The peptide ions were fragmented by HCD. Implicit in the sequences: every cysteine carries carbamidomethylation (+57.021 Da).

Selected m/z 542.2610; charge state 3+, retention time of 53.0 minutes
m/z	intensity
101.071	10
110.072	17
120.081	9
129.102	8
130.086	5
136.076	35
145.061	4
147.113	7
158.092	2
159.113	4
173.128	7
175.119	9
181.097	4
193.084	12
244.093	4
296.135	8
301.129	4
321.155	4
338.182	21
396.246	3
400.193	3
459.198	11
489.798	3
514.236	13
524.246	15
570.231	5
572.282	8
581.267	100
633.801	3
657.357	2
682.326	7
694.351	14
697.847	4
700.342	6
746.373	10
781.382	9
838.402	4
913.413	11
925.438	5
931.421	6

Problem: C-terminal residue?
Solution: R (arginine).

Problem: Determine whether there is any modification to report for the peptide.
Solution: No modification to report.

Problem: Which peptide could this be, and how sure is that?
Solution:
1. GTHYLQSGSLGGEYR - very high, 99%

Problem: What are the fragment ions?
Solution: 101.071 = imm. Q, 110.072 = imm. H, 136.076 = imm. Y, 145.061 = internal-SG, 158.092 = y1-NH3, 175.119 = y1, 244.093 = internal-GGE, 296.135 = b3, 301.129 = internal-HY, 321.155 = y2-NH3, 338.182 = y2, 459.198 = b4, 524.246 = y4, 572.282 = b5, 581.267 = y5, 682.326 = b6-H2O, 694.351 = y6, 700.342 = b6, 781.382 = y7, 838.402 = y8, 913.413 = b9-H2O, 925.438 = y9, 931.421 = b9

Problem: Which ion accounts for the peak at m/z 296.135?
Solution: For m/z 296.135, the assignment is b3: the first 3 residues (GTH), charge 1+.

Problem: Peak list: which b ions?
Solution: b3, b4, b5, b6 and b9.

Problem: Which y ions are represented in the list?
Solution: y1, y2, y4, y5, y6, y7, y8 and y9.